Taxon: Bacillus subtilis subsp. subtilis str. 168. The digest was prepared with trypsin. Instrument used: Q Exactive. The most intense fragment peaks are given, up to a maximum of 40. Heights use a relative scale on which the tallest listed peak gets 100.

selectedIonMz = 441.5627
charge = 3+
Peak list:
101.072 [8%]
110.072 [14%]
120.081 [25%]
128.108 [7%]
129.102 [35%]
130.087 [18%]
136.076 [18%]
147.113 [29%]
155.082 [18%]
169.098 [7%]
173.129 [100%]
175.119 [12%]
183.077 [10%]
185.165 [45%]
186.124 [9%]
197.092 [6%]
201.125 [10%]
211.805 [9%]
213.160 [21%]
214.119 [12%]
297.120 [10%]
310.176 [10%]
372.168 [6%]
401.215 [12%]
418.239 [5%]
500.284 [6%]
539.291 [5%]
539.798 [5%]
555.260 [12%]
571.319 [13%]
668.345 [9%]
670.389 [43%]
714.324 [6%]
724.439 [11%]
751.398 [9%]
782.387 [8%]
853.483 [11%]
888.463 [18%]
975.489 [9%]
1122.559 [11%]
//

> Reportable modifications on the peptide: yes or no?
None to report.

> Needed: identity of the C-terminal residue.
The residue is lysine (K).

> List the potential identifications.
TVFSHVNEYVK, 0.99

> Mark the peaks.
y1 147.113; y6 751.398; y7 888.463; y8 975.489; y9 1122.559; b2 201.125; y1-18 129.102; y1-17 130.087; a2 173.129; int(VN-28) 186.124; int(VN) 214.119; int(FSH) 372.168; immonium H 110.072; immonium F 120.081; immonium Y 136.076

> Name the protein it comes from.
Type II restriction enzyme BsuMI component YdjA (ydjA, O34303), residues 280 to 290.

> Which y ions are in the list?
y1, y6, y7, y8 and y9.

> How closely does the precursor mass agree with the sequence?
Calc. m/z 441.5628, error -0.3 ppm.